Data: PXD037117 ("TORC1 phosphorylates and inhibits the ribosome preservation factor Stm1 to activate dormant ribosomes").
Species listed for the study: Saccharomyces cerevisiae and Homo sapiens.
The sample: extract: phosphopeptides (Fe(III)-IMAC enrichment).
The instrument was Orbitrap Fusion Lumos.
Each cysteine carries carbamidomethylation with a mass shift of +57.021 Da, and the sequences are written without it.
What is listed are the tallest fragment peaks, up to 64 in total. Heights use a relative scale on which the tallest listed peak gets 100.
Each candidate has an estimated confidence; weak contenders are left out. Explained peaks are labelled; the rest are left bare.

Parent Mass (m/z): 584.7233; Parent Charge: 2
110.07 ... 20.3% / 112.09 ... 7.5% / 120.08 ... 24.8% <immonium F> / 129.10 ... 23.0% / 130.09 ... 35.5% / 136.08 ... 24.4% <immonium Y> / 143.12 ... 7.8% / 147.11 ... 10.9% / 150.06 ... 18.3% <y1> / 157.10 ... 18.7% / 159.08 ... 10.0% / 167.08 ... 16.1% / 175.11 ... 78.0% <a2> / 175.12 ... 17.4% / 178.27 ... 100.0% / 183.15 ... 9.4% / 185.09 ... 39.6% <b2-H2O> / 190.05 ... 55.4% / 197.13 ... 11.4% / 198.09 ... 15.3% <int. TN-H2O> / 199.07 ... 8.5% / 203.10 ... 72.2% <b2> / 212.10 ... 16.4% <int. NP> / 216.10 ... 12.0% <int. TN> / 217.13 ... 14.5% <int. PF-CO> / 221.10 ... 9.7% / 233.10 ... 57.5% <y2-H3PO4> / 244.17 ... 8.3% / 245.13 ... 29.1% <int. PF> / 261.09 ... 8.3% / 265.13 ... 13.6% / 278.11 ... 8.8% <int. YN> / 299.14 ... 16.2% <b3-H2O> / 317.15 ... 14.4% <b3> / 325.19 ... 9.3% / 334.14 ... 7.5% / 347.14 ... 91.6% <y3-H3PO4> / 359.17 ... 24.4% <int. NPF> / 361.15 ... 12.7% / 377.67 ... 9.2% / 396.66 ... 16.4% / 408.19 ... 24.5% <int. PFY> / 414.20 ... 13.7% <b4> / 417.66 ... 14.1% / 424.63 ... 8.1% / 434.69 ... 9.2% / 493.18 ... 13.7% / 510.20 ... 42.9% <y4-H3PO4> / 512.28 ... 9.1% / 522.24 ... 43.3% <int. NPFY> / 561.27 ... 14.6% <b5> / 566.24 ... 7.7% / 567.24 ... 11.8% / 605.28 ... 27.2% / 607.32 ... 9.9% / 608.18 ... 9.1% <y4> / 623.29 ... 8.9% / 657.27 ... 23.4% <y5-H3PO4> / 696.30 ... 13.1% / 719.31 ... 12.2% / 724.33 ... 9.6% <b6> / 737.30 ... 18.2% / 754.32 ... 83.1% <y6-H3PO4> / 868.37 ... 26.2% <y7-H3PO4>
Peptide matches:
#1 TTNPFYNT[+79.9663]M - 0.99
PTMs: phosphorylation on T8 | Molecular formula: C48H70N11O19PS | Calculated monoisotopic mass: 1167.4308 Da | Matched intensity: 58% | Backbone bonds with an ion: 6 of 8 | Observed mass: 1167.432 Da | Order taken from the database: N7-T8